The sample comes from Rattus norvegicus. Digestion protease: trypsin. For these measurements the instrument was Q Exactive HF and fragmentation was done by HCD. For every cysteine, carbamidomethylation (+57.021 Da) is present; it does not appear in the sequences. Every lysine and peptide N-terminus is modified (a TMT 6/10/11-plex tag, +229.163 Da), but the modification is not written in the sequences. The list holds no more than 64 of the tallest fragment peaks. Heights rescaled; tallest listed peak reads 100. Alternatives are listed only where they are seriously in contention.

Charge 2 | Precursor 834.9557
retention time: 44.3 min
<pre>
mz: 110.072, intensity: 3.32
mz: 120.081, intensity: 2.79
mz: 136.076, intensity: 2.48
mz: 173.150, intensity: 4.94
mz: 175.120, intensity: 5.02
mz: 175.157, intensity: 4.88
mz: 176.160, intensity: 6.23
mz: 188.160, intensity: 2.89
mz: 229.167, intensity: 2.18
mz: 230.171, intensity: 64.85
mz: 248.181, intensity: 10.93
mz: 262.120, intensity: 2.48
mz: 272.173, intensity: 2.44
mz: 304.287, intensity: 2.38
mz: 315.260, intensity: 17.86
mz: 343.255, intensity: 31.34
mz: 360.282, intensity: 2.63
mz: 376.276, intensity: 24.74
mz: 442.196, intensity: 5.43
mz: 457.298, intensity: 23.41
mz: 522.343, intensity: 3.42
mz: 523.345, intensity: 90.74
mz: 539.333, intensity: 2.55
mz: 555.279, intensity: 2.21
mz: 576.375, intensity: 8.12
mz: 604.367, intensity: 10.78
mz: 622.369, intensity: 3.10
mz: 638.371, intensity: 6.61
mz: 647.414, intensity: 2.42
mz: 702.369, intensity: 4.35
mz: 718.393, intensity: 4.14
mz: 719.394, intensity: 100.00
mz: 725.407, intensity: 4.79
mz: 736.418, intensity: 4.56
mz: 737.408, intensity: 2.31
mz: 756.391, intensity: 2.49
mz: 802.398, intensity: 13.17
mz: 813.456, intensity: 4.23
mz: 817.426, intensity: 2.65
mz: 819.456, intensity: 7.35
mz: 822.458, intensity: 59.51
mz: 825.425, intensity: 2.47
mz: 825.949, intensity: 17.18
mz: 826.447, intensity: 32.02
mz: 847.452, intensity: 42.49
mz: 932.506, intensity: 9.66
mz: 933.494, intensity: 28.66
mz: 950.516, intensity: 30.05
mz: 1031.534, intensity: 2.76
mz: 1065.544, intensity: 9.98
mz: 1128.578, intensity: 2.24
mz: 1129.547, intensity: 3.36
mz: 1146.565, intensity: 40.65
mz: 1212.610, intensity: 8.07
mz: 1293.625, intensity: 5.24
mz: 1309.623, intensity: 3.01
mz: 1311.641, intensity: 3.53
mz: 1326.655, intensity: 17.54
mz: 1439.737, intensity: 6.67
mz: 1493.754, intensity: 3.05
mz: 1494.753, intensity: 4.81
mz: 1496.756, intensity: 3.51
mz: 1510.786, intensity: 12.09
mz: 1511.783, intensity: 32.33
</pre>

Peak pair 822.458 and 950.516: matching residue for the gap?
A gap of 128.058 fits glutamine (Q), residue mass 128.059.

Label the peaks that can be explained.
120.08 (Imm-F), 230.17 (intact tag), 262.12 (NF internal), 315.26 (a1), 343.26 (b1), 376.28 (y1), 457.30 (b2), 523.35 (y2), 576.38 (a3), 604.37 (b3), 638.37 (y3), 702.37 (b4-NH3), 719.39 (b4), 725.41 (y4), 819.46 (a5), 822.46 (y5), 825.95 (precursor-H2O(2+)), 826.45 (precursor-NH3(2+)), 847.45 (b5), 932.51 (y6-H2O), 933.49 (y6-NH3), 950.52 (y6), 1031.53 (b7), 1065.54 (y7), 1129.55 (b8-NH3), 1146.57 (b8), 1212.61 (y8), 1293.63 (b9), 1309.62 (y9-NH3), 1326.66 (y9)

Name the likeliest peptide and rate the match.
LNFDQPSDFK, 99%

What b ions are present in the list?
b1, b2, b3, b4, b5, b7, b8 and b9.